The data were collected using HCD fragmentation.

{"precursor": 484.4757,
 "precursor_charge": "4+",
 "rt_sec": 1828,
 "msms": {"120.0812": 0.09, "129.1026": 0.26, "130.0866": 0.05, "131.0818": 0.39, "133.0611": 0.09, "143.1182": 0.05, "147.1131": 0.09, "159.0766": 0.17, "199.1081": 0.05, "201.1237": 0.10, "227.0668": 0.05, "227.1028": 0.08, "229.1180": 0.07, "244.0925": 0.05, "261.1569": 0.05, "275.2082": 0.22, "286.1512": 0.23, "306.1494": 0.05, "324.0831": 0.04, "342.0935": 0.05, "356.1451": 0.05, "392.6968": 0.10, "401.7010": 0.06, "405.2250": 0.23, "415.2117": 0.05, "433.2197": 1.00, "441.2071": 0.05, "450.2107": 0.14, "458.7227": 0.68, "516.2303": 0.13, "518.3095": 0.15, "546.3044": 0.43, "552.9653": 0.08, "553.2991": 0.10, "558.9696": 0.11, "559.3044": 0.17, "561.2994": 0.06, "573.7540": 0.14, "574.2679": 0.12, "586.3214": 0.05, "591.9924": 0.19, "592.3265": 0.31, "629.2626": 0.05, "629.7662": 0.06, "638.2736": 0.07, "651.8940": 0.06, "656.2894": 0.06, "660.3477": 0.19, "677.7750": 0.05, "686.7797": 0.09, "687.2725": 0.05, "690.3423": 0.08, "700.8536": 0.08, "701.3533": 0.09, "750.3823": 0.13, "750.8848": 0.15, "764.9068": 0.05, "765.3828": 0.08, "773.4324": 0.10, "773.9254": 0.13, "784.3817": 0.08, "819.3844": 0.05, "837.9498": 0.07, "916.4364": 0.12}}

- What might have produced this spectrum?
  REFLNEDDPEEKGDKN
Confidence: confident

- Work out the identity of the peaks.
  120.0812 → F immonium
131.0818 → y2++
133.0611 → y1+
199.1081 → PE-CO internal
227.1028 → PE internal
244.0925 → NE internal
261.1569 → y2+
286.1512 → b2+
306.1494 → y8+++
356.1451 → PEE internal
405.2250 → a3+
415.2117 → b3-H2O+
433.2197 → b3+
450.2107 → y8-NH3++
458.7227 → y8++
518.3095 → a4+
546.3044 → b4+
561.2994 → y5+
573.7540 → y10++
629.2626 → y11-H2O++
629.7662 → y11-H2O++ M+1
638.2736 → y11++
656.2894 → PEEKGD internal
660.3477 → b5+
686.7797 → y12-NH3++
690.3423 → y6+
819.3844 → y7+
916.4364 → y8+

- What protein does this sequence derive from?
  Cyclin-dependent kinase 19 (CDK19, Q9BWU1), residues 356 to 371.

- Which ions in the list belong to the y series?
  y1, y2, y5, y6, y7, y8, y10 and y11.